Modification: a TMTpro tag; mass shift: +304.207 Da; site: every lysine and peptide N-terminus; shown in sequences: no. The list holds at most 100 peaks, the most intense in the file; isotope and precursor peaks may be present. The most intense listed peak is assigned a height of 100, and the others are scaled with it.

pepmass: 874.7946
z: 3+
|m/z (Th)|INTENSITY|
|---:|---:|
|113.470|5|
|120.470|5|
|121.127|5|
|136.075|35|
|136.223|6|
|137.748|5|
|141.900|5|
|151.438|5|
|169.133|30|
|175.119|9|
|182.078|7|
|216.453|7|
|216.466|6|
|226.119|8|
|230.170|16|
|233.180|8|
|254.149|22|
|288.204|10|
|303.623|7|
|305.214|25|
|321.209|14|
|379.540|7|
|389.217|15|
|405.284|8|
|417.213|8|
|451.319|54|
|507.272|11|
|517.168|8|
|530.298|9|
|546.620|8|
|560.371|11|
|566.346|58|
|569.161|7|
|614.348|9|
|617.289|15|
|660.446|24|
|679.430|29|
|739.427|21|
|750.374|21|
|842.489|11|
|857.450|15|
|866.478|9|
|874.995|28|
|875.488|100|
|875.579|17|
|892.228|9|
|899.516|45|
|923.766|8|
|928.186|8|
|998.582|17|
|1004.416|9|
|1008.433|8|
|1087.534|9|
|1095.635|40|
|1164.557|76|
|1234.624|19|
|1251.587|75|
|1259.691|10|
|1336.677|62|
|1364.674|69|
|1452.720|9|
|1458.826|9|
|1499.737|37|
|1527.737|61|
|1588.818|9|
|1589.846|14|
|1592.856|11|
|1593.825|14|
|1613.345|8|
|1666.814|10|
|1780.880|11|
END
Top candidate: SDRGSGQGDSLYPVGYLDK (99%)
Mods: only the fixed ones
Calculated mass: 2621.3582 Da
Mass error: +1.4 ppm
Intensity explained: 56%
Bond coverage: 11 of 18
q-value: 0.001
Organism: Mus musculus
Neutral mass: 2621.362 Da
Peak annotations:
- Y immonium, 136.075
- internal PVG, 254.149
- intact tag, 305.214
- internal YPVG, 417.213
- y1+, 451.319
- b2+, 507.272
- internal PVGYL, 530.298
- y2+, 566.346
- b10-H2O++, 617.289
- y3+, 679.430
- y4+, 842.489
- y5+, 899.516
- y6+, 998.582
- y7+, 1095.635
- b9+, 1164.557
- b10+, 1251.587
- a11+, 1336.677
- b11+, 1364.674
- y10+, 1458.826
- a12+, 1499.737
- b12+, 1527.737
- b15+, 1780.880

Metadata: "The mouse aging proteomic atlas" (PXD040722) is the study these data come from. The origin of the sample is Mus musculus. Experimental condition: strain: C57BL/6J; genotype: wild type; mixed in run: ages 6, 15, 24 and 30 months. Digestion of the proteins employed trypsin. Instrument: Orbitrap Fusion Lumos.